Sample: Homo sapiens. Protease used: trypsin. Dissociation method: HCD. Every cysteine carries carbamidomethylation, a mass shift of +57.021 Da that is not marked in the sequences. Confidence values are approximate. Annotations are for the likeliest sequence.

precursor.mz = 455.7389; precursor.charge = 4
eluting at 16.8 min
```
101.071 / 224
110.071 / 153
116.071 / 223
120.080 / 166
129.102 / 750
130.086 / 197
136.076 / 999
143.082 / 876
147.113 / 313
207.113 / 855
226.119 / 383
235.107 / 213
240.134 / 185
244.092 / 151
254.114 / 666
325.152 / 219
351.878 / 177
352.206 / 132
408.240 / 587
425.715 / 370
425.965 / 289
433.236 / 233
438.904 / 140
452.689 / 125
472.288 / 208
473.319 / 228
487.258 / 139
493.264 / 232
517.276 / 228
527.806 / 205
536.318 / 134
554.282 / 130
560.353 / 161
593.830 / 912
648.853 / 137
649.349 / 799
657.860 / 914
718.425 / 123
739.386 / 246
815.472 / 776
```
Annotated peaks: 147.113 is y1 +K; 473.319 is y4 +GLR; 560.353 is y5 +S; 718.425 is y7 +GT; 815.472 is y8 +P; 408.240 is y8^2+; 472.288 is y9^2+ +K; 536.318 is y10^2+ +Q; 593.830 is y11^2+ +D; 657.860 is y12^2+ +Q; 438.904 is y12^3+; 739.386 is y13^2+ +Y; 493.264 is y13^3+; 129.102 is y1-18; 130.086 is y1-17; 527.806 is y10-17^2+; 648.853 is y12-18^2+; 649.349 is y12-17^2+; 254.114 is b2-18; 325.152 is b3-18; 116.071 is a1; 207.113 is int. AY-28; 235.107 is int. AY; 244.092 is int. QD; 101.071 is Q immonium; 136.076 is Y immonium
Proposed sequence: [+42.0106]-TQAYQDQKPGTSGLRK (almost certain)
Formula: C77H126N24O27 | Error: +2.2 ppm | Backbone bonds with an ion: 10 of 15 | Source protein: Phosphoglucomutase-1 (PGM1, P36871) | Taxon: Homo sapiens | Residues the ladder does not order: T1-A3, G10-T11, G13-R15